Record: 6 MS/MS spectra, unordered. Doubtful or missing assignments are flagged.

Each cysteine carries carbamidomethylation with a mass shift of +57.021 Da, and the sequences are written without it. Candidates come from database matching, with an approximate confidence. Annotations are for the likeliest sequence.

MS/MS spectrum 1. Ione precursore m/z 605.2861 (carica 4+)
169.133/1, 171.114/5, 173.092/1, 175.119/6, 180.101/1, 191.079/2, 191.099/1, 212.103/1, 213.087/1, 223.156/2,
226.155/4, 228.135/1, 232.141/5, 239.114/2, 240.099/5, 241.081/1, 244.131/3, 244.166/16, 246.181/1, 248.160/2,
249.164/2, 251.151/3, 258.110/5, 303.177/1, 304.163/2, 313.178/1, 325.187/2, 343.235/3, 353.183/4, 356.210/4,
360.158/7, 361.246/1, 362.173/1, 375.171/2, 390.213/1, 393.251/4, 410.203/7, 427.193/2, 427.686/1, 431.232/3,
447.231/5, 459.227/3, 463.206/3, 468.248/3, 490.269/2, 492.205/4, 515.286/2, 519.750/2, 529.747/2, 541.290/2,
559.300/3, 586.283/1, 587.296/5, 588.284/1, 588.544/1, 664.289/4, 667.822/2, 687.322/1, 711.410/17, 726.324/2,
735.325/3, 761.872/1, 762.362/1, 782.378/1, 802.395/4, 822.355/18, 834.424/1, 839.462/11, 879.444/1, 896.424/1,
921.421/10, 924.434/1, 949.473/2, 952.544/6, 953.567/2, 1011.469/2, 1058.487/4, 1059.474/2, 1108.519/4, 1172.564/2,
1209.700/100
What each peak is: y1 +R at 175.119, y3 +TN at 390.213, y4 +G at 447.231, y6 +GC at 664.289, y7 +A at 735.325, y8 +S at 822.355, y9 +V at 921.421, y10 +H at 1058.487, y10^2 at 529.747, y11^2 +L at 586.283, y12^2 +Y at 667.822, y14^2 +TS at 761.872, y20^3 at 687.322, b2 +GL at 171.114, b9 at 782.378, b10 +N at 896.424, y23-17^2 at 1172.564
Peptide: GLSTHTAGGNTSYLHVSAGCGTNR
Confidence: confident, 99%
PTMs: only the fixed ones; Matched intensity: 19%; Bonds covered: 14 of 23; Protein: Phosphodiesterase YaeI (SRIMR7_17860, A0ABY3Z2P6)

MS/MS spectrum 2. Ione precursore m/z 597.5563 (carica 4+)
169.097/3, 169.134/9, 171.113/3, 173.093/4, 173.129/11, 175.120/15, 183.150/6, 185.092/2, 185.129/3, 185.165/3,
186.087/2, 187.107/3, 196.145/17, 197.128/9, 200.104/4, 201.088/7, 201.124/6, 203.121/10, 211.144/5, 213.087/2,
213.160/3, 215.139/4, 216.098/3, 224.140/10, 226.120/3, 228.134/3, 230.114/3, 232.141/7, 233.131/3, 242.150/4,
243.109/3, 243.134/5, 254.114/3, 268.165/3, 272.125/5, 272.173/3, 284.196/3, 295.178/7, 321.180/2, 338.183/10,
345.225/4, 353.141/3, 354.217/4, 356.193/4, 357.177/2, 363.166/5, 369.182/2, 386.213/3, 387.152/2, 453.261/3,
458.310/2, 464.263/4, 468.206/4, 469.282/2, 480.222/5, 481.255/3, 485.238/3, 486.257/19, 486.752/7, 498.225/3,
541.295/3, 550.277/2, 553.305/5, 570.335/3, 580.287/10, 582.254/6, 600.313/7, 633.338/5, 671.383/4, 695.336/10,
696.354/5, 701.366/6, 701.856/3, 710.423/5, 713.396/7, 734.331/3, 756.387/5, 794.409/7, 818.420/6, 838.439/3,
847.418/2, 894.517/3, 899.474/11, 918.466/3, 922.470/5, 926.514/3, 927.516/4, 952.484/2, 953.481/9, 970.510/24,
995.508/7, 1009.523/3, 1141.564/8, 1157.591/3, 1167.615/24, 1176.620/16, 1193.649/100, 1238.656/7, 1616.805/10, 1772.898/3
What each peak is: y1 +R at 175.120, y8^2 at 486.257, y10 +PV at 1167.615, y11 +A at 1238.656, y12^2 +Y at 701.366, y14 +SQ at 1616.805, y16 +GV at 1772.898, y8-18 at 953.481, y13-18^2 at 756.387, a2 at 203.121
Peptide: MVPSSLGVSQYAPVPADEDLRR
Confidence: fairly confident, 90%
PTMs: none; Matched intensity: 17%; Bonds covered: 7 of 21; Protein: Thiamine pyrophosphate-containing protein YdaP (ydaP, A0ABY3YWH3)

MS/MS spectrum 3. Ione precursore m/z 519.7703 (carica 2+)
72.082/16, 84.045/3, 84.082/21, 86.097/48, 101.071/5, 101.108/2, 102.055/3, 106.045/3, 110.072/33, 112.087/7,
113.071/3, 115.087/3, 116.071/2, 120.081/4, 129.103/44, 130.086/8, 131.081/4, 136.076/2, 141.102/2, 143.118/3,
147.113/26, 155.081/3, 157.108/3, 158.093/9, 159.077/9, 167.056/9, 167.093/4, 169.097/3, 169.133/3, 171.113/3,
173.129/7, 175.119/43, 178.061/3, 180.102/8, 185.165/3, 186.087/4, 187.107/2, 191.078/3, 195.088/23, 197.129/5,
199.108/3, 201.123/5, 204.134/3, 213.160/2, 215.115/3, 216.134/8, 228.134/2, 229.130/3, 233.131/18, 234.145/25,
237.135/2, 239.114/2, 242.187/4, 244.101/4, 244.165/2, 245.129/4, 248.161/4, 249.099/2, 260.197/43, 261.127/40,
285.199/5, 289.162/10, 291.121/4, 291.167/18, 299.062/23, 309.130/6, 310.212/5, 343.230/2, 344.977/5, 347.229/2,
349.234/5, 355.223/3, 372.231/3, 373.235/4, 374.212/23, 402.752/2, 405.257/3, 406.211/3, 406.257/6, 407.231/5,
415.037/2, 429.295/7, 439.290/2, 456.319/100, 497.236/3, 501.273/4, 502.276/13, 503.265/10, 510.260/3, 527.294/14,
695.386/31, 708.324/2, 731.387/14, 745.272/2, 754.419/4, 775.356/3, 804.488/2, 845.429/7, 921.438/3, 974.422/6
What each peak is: no assignments
Peptide: no reliable match

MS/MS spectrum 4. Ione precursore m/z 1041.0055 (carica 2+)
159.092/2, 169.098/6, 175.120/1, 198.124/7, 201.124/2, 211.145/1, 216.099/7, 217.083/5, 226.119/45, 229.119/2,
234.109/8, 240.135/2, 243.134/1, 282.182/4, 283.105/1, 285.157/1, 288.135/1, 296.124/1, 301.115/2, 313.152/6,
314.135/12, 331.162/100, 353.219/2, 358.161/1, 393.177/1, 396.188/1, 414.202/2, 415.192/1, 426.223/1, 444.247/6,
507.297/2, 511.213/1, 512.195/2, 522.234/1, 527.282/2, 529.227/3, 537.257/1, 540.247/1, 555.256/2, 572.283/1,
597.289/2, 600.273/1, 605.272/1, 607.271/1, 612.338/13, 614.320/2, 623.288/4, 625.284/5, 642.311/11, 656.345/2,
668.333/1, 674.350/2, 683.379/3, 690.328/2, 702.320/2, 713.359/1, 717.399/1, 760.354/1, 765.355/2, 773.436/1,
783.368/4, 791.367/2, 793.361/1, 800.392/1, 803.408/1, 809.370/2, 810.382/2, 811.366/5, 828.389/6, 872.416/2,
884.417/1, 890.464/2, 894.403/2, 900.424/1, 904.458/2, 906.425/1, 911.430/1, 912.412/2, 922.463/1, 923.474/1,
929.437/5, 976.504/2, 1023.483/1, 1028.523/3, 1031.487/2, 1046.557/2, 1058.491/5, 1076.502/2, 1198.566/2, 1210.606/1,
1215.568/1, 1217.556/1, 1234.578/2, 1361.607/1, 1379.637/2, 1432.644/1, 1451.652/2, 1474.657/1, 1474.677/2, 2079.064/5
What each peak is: no assignments
Peptide: no confident match

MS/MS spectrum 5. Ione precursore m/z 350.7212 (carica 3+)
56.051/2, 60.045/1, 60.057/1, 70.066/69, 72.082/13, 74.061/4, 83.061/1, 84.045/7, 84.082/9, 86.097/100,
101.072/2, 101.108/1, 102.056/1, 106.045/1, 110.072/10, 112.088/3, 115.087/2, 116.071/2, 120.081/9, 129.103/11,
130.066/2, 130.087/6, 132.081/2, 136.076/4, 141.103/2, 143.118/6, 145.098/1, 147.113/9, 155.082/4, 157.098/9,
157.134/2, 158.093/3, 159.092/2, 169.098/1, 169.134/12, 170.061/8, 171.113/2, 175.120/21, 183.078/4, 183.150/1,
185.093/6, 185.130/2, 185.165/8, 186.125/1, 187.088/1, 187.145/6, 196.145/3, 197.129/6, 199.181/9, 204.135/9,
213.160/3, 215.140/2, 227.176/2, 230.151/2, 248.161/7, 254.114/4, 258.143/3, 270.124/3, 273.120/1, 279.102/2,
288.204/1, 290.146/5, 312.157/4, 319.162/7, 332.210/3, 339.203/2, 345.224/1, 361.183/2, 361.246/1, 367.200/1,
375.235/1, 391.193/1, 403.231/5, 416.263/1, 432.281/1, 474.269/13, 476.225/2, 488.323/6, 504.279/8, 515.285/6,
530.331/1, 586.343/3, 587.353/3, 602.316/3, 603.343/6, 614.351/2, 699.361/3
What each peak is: no assignments
Peptide: no reliable match

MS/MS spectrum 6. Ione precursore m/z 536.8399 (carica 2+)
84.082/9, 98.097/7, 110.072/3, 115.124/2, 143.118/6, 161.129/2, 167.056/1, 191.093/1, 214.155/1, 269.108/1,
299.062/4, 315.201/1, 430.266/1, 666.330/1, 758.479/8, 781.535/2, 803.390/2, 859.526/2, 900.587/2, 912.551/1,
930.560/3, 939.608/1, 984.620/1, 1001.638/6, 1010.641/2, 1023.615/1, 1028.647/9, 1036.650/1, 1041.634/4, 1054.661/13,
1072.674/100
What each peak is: no assignments
Peptide: unknown

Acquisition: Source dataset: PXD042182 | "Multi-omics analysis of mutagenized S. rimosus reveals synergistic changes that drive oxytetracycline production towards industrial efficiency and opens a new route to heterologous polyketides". Taxonomy: Streptomyces rimosus subsp. rimosus. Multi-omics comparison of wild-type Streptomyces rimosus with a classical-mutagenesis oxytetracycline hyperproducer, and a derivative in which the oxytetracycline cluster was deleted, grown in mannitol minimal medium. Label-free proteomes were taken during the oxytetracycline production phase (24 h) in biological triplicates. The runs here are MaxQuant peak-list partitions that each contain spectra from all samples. Protease used: trypsin. Acquired on Q Exactive HF. Peaks come from MaxQuant's processed lists, in which most multiply charged fragments are given as 1+.